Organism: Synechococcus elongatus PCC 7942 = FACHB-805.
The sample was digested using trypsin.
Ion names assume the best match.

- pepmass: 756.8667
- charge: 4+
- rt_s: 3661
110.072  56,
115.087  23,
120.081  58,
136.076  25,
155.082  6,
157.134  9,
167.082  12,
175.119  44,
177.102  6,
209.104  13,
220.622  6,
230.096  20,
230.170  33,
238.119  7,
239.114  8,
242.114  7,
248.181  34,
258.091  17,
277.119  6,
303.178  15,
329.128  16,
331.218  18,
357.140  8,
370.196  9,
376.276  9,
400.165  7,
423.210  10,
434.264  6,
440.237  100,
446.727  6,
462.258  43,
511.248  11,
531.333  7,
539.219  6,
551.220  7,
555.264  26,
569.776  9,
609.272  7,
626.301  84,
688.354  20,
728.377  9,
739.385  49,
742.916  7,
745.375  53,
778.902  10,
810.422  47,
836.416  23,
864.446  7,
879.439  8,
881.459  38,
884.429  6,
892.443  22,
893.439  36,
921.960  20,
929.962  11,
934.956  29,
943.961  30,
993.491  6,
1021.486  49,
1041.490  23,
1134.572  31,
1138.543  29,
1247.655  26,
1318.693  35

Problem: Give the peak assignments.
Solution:
175.119	y1 +R
303.178	y2 +Q
440.237	y3 +H
220.622	y3++
555.264	y4 +D
626.301	y5 +A
739.385	y6 +I
370.196	y6++
810.422	y7 +A
881.459	y8 +A
1041.490	y9 +C[+57.0215]
1138.543	y10 +P
569.776	y10++
331.218	b1 +[+229.1629]-T
462.258	b2 +M
688.354	b4 +PE
745.375	b5 +G
892.443	b6 +F
1021.486	b7 +E
1134.572	b8 +L
1247.655	b9 +L
1318.693	b10 +A
728.377	b11++ +H
778.902	b12++ +T
836.416	b13++ +D
893.439	b14++ +N
943.961	b15++ +T
423.210	y3-NH3
609.272	y5-NH3
993.491	y18-H2O++
884.429	b14-H2O++
934.956	b15-H2O++
434.264	a2
864.446	a6
209.104	AH internal
230.096	PC[+57.0215]-CO internal
239.114	HT internal
258.091	PC[+57.0215] internal
277.119	FE internal
329.128	PC[+57.0215]A internal
400.165	PC[+57.0215]AA internal
110.072	imm. H
120.081	imm. F
230.170	intact tag

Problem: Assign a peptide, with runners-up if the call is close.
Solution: [+229.1629]-TMPEGFELLAHTDNTPC[+57.0215]AAIADHQR [almost certain, 99%]

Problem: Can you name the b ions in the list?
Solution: b1, b2, b4, b5, b6, b7, b8, b9, b10, b11, b12, b13, b14 and b15.

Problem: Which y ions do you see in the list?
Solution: y1, y2, y3, y4, y5, y6, y7, y8, y9 and y10.

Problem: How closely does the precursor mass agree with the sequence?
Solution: The calculated m/z is 756.8681, so the error is -1.8 ppm.

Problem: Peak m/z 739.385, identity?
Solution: m/z 739.385 is due to y6, that is, the last 6 residues (IADHQR), charge 1+.